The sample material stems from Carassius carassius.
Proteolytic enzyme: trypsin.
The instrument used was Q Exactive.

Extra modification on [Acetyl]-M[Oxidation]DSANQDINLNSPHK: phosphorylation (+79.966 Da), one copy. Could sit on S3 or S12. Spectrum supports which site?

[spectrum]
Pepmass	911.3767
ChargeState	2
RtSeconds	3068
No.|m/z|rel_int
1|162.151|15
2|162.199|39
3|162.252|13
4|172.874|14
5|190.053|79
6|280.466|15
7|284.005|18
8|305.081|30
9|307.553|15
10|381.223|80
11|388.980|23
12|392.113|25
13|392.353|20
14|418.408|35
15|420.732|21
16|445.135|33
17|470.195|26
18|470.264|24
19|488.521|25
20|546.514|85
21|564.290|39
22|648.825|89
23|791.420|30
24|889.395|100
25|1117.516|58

It is on S12, making the peptide [Acetyl]-M[Oxidation]DSANQDINLNS[Phospho]PHK. Ion evidence (b3 at 392.113, y7 at 889.395 and y9 at 1117.516) fits S12, not S3.

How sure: high
Peak identities: y3 = 381.223, y7 = 889.395, y9 = 1117.516, b1 = 190.053, b2 = 305.081, b3 = 392.113, y5-H3PO4 = 564.290, y7-H3PO4 = 791.420, b4-H2O = 445.135